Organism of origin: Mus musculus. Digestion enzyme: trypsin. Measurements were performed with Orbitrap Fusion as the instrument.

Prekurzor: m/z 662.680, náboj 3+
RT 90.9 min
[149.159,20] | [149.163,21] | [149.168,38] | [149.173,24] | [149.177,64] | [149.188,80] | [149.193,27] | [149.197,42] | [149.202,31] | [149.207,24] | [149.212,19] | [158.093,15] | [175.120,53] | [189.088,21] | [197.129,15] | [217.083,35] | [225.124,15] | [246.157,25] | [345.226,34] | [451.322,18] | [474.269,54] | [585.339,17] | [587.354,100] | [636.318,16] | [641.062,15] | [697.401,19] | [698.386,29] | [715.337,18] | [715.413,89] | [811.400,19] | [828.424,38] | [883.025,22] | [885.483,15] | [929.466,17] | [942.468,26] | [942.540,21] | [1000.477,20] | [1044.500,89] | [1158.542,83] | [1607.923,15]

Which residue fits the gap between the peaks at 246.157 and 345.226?
The step is 99.069; valine (V) has residue mass 99.068 and matches it.

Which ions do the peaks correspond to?
175.12  y1
246.16  y2
345.23  y3
474.27  y4
587.35  y5
715.41  y6
942.54  y8
885.48  y15++
217.08  b2
585.34  b5
828.42  b7
929.47  b8
1044.50  b9
1158.54  b10
636.32  b11++
158.09  y1-NH3
697.40  y6-H2O
698.39  y6-NH3
811.40  b7-NH3
189.09  a2

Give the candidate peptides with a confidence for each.
TDIVRENTDNIQLEVAR
Confidence in the match: very strong

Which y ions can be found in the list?
y1, y2, y3, y4, y5, y6, y8 and y15.

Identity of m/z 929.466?
The signal at m/z 929.466 is annotated b8: the first 8 residues (TDIVRENT), charge 1+.